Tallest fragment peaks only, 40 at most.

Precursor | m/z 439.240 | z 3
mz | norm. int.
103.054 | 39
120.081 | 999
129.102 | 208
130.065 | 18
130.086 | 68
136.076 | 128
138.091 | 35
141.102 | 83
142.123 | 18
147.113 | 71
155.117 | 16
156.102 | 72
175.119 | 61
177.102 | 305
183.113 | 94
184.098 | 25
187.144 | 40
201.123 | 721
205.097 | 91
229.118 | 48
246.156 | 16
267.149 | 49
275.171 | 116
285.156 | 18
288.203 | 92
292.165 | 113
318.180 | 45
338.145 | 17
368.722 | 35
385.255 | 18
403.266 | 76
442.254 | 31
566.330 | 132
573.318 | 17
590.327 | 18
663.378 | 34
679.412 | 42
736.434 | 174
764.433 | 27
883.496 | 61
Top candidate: DLGFFGIYKGAK
Probability correct: 99%
Monoisotopic mass: 1314.6972 Da
Matched intensity: 82%
Backbone bonds with an ion: 8 of 11
Precursor neutral mass: 1314.698 Da
Annotation: y_1 +K = 147.113, y_3 +GA = 275.171, y_3(2+) = 138.091, y_4 +K = 403.266, y_5 +Y = 566.330, y_6 +I = 679.412, y_7 +G = 736.434, y_7(2+) = 368.722, y_8 +F = 883.496, y_8(2+) = 442.254, b_2 +DL = 229.118, y_1-H2O = 129.102, y_1-NH3 = 130.086, y_4-H2O = 385.255, a_2 = 201.123, int GF-CO = 177.102, int GF = 205.097, int YK = 292.165, int LGF = 318.180, Imm-F = 120.081, Imm-Y = 136.076

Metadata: This sample is of Homo sapiens origin. Recorded for this sample: material: primary fibroblasts; treatment: interleukin 1-beta; extract: cytoplasmic fraction; method: Q Exactive, data-dependent, label-free. Proteins were cut into peptides with trypsin. Fragmentation by HCD.